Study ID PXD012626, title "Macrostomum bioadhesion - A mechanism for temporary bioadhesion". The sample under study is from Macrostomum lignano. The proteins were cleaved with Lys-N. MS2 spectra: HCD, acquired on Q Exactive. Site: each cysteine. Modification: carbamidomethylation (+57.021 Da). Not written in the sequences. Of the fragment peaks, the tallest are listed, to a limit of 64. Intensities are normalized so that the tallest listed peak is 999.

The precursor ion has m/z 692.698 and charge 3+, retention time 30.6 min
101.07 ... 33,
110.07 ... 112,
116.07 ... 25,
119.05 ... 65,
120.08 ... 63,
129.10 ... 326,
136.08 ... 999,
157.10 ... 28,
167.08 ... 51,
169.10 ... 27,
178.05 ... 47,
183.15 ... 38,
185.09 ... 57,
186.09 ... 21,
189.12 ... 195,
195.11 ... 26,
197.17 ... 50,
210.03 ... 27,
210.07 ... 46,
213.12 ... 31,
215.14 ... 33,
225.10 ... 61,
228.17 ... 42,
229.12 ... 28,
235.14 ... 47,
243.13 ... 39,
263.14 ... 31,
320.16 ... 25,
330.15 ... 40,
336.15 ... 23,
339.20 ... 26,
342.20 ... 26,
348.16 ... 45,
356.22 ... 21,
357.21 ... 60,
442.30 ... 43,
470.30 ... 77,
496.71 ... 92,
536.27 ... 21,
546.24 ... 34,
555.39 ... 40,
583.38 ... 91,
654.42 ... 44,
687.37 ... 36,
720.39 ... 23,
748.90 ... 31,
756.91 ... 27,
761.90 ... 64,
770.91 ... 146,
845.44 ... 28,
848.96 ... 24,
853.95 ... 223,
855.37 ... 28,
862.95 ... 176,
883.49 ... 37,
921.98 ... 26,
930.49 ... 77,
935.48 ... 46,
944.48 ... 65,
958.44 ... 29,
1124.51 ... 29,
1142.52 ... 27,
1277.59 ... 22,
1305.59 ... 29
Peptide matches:
  KVEIIANDQGNRTTPSYVA [very high]
Modified residues: none | Cleavages seen: 10 of 18 | Cleavage: one end was not made by the enzyme
Annotated peaks:
imm(Q) 101.07
imm(Y) 136.08
internal PS-CO 157.10
internal PS-H2O 167.08
internal PS 185.09
internal AN 186.09
y2+ 189.12
internal EI-CO 215.14
b2+ 228.17
internal VE 229.12
internal YV-CO 235.14
internal EI 243.13
internal YV 263.14
internal PSY-H2O 330.15
b3-H2O+ 339.20
internal VEI 342.20
internal PSY 348.16
internal EII 356.22
b3+ 357.21
a4+ 442.30
b4+ 470.30
y5+ 536.27
a5+ 555.39
b5+ 583.38
b6+ 654.42
b13++ 720.39
b14-H2O++ 761.90
b14++ 770.91
b16-H2O++ 853.95
b16++ 862.95
b8+ 883.49
b17-H2O++ 935.48
b17++ 944.48